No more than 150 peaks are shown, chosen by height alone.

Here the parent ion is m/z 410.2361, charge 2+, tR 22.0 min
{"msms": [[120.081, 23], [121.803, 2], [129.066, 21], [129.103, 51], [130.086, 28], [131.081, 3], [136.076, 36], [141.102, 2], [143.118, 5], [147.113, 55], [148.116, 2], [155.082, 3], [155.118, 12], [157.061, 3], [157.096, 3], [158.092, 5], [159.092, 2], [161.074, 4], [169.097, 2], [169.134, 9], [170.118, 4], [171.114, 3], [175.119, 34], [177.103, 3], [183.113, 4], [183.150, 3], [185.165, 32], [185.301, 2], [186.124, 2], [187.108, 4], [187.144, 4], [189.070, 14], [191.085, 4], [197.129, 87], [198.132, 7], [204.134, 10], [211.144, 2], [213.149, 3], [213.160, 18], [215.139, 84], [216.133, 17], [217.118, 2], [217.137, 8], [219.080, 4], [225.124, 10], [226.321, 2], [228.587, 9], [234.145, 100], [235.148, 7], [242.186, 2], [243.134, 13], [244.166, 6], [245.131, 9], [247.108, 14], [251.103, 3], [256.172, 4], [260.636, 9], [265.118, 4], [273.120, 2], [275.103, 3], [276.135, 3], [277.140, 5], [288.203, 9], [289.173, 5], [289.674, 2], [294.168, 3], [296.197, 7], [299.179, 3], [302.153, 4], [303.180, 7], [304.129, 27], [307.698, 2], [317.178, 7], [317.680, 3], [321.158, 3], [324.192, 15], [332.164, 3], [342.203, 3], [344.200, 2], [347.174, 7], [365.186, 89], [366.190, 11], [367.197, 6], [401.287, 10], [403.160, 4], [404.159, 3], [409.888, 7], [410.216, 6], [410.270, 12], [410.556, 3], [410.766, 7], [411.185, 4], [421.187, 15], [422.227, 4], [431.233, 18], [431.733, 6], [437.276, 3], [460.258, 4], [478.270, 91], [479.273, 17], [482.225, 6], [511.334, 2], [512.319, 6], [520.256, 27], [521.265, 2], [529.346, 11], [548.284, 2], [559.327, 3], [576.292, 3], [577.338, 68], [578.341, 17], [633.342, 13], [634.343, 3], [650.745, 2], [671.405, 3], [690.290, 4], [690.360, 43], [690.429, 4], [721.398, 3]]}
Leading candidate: EIVLMSK (firm)
Chemical formula: C36H66N8O11S; Theoretical neutral mass: 818.4572 Da; Explained intensity: 55%; Bonds covered: 6 of 6; Protein: Chondroitin sulfate synthase 1 (CHSY1, Q86X52); Organism: Homo sapiens; Measured neutral mass: 818.458 Da
Labelled peaks: 129.103: y1-H2O; 130.086: y1-NH3; 147.113: y1; 148.116: y1 13C; 185.165: internal-IV-CO; 191.085: internal-MS-CO; 213.160: internal-IV; 215.139: a2; 216.133: y2-H2O; 217.118: y2-NH3; 217.137: internal-LM-CO; 219.080: internal-MS; 225.124: b2-H2O; 234.145: y2; 235.148: y2 13C; 243.134: b2; 245.131: internal-LM; 289.173: y5++; 289.674: y5++ 13C; 324.192: b3-H2O; 332.164: internal-LMS; 342.203: b3; 344.200: internal-VLM; 347.174: y3-H2O; 365.186: y3; 366.190: y3 13C; 367.197: y3 13C2; 431.233: internal-VLMS; 437.276: b4-H2O; 460.258: y4-H2O; 478.270: y4; 479.273: y4 13C; 559.327: y5-H2O; 577.338: y5; 578.341: y5 13C; 690.429: y6
Probably co-isolated: MGLVMDR (2+, m/z 411.20): 175.119: y1; 189.070: b2; 302.153: b3; 421.187: y3; 520.256: y4; 633.342: y5; 690.360: y6

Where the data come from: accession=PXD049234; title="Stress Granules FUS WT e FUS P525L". Organism: Homo sapiens. Sample conditions: material: stress granule immunoprecipitate; genotype: FUS wild type; treatment: anti-GFP pull-down (GFP-G3BP1); stress: sodium arsenite 0.5 mM. Peptides were generated by digestion with trypsin. Precursors were fragmented using HCD; instrument: Orbitrap Exploris 480.